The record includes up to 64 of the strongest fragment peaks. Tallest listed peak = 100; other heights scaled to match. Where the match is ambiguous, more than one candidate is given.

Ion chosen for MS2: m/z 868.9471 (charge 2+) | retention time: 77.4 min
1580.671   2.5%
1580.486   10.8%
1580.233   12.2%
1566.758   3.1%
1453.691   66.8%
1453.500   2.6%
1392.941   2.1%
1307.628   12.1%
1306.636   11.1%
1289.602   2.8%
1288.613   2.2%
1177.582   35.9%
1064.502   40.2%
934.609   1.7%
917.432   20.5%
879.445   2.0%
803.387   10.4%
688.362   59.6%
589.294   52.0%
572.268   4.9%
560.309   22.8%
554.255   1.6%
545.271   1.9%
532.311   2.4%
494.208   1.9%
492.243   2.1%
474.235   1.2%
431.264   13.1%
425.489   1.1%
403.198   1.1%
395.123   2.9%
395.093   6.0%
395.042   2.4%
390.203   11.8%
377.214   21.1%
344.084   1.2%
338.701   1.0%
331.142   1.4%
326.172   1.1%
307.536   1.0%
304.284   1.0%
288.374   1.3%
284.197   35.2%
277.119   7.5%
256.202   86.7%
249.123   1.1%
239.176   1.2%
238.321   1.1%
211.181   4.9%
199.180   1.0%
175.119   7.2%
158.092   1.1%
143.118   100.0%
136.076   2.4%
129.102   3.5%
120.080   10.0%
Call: [Carbamidomethyl]-IIFELFNDVPDTTR [0.70]
Ion assignments: 120.080 immonium F; 143.118 a1; 158.092 y1-NH3; 175.119 y1; 249.123 int(FE-CO); 256.202 a2; 277.119 int(FE); 284.197 b2; 377.214 y3; 390.203 int(IFE); 431.264 b3; 474.235 y4-H2O; 492.243 y4; 532.311 a4; 560.309 b4; 572.268 y5-NH3; 589.294 y5; 688.362 y6; 803.387 y7; 917.432 y8; 1064.502 y9; 1177.582 y10; 1288.613 y11-H2O; 1289.602 y11-NH3; 1306.636 y11; 1307.628 y11 isotope; 1453.691 y12

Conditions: Sample: Schistosoma mansoni. Sample conditions: material: esophageal fragment; time: adult, 45 days after mouse infection. Protease used: trypsin.